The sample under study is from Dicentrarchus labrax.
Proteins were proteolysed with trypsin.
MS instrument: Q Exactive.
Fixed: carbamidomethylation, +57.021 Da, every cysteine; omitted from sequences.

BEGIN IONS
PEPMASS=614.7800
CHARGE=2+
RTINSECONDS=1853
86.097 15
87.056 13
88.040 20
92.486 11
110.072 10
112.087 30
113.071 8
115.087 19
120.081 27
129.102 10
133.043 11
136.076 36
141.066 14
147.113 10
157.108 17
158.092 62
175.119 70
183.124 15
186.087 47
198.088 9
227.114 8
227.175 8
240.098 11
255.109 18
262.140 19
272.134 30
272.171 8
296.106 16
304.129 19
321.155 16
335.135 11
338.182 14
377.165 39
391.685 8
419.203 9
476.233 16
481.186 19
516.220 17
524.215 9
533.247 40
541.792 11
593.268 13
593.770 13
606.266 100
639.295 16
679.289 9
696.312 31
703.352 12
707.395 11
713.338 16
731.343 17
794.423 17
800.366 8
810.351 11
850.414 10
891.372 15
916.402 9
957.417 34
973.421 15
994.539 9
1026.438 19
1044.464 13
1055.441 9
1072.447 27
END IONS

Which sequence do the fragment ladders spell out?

The precursor, m/z 614.7800 with charge state 2+, has neutral mass 1227.545 Da.

Starting from water plus a proton (19.018), the y series reads from the C-terminus:
y1 175.119: +156.101 = R
y2 338.182: +163.063 = Y
y 696.312: +358.130 = a gap, not read here
y 810.351: +114.039 = N
y 957.417: +147.066 = F
y 1072.447: +115.030 = D
What remains between the final y ion and the whole peptide (MH+)? 156.11 = R

b-ion ladder, read starting at the N-terminus, from a single proton (1.007):
b2 272.134: +271.127 = possibly D + R
b3 419.203: +147.069 = F
b4 533.247: +114.044 = N
b6 731.343: +198.096 = possibly P + T
b7 891.372: +160.029 = C(+57.02)
Taking water and the last b ion from MH+ leaves 319.17 = possibly R + Y

Combined: RDFN<gap 198.096>CYR. These steps give only the mass of each gap.

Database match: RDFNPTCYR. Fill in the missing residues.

The gap of 198.096 is PT, calculated 198.100.
The whole peptide comes to 1227.545 Da, against 1227.545 measured.

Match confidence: very strong
Marked peaks: 87.056 = imm N | 88.040 = imm D | 112.087 = imm R-NH3 | 120.081 = imm F | 133.043 = imm C(cam) | 136.076 = imm Y | 157.108 = y1-H2O | 158.092 = y1-NH3 | 175.119 = y1 | 255.109 = b2-NH3 | 272.134 = b2 | 321.155 = y2-NH3 | 338.182 = y2 | 419.203 = b3 | 481.186 = y3-NH3 | 516.220 = b4-NH3 | 533.247 = b4 | 606.266 = prec-NH3++ | 679.289 = y5-NH3 | 696.312 = y5 | 703.352 = a6 | 713.338 = b6-H2O | 731.343 = b6 | 810.351 = y6 | 891.372 = b7 | 957.417 = y7 | 1072.447 = y8